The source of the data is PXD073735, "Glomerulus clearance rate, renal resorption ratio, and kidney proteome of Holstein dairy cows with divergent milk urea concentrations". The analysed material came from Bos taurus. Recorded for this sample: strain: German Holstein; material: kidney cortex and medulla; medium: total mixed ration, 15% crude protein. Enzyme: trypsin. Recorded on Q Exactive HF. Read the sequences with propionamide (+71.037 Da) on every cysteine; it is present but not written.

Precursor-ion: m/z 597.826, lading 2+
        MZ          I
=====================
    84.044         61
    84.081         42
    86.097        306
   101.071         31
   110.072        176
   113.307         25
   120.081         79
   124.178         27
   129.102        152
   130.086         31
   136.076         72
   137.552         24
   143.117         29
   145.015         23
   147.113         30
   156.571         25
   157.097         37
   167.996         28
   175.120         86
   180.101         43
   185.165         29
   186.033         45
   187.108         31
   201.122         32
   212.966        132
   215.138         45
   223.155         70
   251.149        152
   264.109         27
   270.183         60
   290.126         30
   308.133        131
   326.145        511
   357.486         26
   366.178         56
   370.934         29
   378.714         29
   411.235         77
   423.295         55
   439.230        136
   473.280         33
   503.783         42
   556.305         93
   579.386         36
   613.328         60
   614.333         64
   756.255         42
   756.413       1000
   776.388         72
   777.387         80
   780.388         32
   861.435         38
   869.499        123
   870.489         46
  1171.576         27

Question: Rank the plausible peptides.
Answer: TSHLPWAVAGR [very likely, 90%]

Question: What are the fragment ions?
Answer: y1 175.120 | y5 473.280 | y7 756.413 | y7++ 378.714 | y8 869.499 | y9++ 503.783 | b3 326.145 | b4 439.230 | b3-H2O 308.133 | a4 411.235 | int(HL-CO) 223.155 | int(HL) 251.149 | L/I immonium 86.097 | H immonium 110.072

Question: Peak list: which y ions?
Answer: y1, y5, y7, y8 and y9.

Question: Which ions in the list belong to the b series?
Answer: b3 and b4.

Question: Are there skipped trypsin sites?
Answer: The peptide contains none.